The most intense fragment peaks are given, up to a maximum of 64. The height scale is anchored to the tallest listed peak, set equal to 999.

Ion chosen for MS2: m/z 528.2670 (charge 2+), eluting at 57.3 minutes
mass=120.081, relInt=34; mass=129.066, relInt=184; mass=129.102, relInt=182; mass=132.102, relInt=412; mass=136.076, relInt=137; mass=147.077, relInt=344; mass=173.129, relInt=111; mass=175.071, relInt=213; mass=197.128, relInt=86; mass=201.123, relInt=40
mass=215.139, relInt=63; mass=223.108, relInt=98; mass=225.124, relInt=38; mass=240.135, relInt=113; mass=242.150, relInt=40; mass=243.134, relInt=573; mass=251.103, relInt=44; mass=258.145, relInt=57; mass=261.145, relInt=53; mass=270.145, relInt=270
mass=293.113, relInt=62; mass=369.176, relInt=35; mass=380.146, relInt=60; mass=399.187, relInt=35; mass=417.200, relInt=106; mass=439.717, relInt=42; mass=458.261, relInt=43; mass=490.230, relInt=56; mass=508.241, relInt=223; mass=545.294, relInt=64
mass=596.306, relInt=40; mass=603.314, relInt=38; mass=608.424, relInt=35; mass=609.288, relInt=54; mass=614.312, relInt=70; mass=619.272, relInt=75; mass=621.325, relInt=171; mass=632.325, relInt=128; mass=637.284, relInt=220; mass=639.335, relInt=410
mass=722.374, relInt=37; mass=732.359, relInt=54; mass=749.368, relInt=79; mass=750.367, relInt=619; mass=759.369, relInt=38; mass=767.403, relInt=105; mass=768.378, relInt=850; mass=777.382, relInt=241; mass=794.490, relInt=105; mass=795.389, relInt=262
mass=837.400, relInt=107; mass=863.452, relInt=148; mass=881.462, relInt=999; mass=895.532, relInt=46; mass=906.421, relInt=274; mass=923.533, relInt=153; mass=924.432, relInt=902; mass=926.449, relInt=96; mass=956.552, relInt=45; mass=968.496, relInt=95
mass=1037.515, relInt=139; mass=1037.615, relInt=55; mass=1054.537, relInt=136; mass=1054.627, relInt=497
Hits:
1. SSLEKSYEL: 99%
Mods: none
Elemental formula: C46H74N10O18
Bond coverage: 8 of 8
Assigned peaks: 132.102 is y1 | 136.076 is imm(Y) | 147.077 is a2 | 173.129 is int(SL-CO) | 175.071 is b2 | 201.123 is int(SL) | 223.108 is int(SY-CO) | 240.135 is int(EK-H2O) | 243.134 is y2-H2O | 251.103 is int(SY) | 258.145 is int(EK) | 261.145 is y2 | 270.145 is b3-H2O | 293.113 is int(YE) | 380.146 is int(SYE) | 399.187 is b4-H2O | 417.200 is b4 | 458.261 is int(SLEK) | 508.241 is int(EKSY) | 545.294 is b5 | 614.312 is b6-H2O | 621.325 is y5-H2O | 632.325 is b6 | 639.335 is y5 | 750.367 is y6-H2O | 768.378 is y6 | 777.382 is b7-H2O | 795.389 is b7 | 863.452 is y7-H2O | 881.462 is y7 | 906.421 is b8-H2O | 924.432 is b8 | 968.496 is y8

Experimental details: Material from Homo sapiens was analysed. The sample: material: primary tumor tissue (colon); clinical group: colorectal adenocarcinoma; extract: HLA class I peptides (W6/32 immunoprecipitation). Undigested sample; no protease applied. Data were collected on Orbitrap Ascend.